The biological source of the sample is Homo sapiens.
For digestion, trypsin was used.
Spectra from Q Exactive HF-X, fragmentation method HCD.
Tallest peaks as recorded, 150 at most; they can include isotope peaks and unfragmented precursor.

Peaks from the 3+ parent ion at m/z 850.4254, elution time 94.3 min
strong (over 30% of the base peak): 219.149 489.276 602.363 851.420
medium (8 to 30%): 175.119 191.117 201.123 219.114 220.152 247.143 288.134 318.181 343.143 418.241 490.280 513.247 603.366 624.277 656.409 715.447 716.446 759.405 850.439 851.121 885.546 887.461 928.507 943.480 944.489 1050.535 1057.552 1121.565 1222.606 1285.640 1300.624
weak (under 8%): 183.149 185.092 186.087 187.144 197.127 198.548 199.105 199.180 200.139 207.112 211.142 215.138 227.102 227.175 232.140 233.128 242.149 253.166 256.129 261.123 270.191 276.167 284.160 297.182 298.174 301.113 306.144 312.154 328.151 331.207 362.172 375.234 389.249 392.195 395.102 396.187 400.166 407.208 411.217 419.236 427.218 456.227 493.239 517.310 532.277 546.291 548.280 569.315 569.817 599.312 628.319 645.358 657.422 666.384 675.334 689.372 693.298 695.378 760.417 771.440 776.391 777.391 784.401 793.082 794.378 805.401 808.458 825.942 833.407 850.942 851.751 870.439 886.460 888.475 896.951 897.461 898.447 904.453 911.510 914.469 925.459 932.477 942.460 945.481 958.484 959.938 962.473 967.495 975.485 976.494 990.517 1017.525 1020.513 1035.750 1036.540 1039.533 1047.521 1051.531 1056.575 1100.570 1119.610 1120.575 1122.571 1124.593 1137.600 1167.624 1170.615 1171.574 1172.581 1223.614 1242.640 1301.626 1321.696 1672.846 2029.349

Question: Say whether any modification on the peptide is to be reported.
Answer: The answer is no.

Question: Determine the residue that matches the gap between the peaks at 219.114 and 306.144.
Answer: gap=87.030; residue=serine (S); residue mass=87.032

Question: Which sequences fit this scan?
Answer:
#1 AFSFPETVFTTVTAYQNQQITR: 99%

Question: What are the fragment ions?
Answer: y1 = 175.119; a2 = 191.117; b2 = 219.114; y2 = 276.167; b3-H2O = 288.134; b3 = 306.144; y3 = 389.249; y4 = 517.310; y5 = 645.358; y6 = 759.405; y7-NH3 = 870.439; y7 = 887.461; y8 = 1050.535; y8 isotope = 1051.531; y9 = 1121.565; y9 isotope = 1122.571; y10 = 1222.606; y10 isotope = 1223.614; y11 = 1321.696

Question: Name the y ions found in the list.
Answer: y1, y2, y3, y4, y5, y6, y7, y8, y9, y10 and y11.

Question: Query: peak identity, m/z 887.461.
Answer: m/z 887.461 is y7: the last 7 residues (QNQQITR), charge 1+.